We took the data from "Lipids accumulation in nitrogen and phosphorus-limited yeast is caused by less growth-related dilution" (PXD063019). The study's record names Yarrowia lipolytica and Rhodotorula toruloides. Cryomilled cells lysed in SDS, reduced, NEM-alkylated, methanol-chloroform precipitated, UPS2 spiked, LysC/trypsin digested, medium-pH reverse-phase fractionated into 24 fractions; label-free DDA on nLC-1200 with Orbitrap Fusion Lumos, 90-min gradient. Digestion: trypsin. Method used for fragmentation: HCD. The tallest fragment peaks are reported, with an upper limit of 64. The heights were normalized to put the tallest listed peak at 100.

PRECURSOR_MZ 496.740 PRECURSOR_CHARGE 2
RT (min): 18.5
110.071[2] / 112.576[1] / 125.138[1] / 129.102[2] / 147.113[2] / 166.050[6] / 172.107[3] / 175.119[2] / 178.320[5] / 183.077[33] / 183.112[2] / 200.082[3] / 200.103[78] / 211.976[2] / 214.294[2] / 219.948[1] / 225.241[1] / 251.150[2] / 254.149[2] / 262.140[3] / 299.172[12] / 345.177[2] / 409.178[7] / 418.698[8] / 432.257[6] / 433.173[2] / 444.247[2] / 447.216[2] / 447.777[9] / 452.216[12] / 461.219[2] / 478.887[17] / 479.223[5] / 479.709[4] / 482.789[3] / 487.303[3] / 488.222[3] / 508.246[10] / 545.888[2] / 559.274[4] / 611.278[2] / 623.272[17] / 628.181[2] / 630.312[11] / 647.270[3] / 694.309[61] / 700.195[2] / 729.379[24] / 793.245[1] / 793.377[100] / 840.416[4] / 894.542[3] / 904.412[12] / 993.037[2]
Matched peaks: 129.102 = y(1)-H2O, 147.113 = y(1), 172.107 = a(2), 183.077 = b(2)-NH3, 200.103 = b(2), 262.140 = y(2), 299.172 = b(3), 345.177 = y(3)-CH4SO, 409.178 = y(3), 444.247 = y(4)-CH4SO, 452.216 = y(8)-H2O²⁺, 461.219 = y(8)²⁺, 488.222 = p-NH3²⁺, 508.246 = y(4), 559.274 = y(5)-CH4SO, 623.272 = y(5), 630.312 = y(6)-CH4SO, 694.309 = y(6), 729.379 = y(7)-CH4SO, 793.377 = y(7), 904.412 = y(8)-NH3
Putative peptide: AQVADVM(ox)DK - almost certain
Matched intensity: 78%
Backbone bonds with an ion: 8 of 8
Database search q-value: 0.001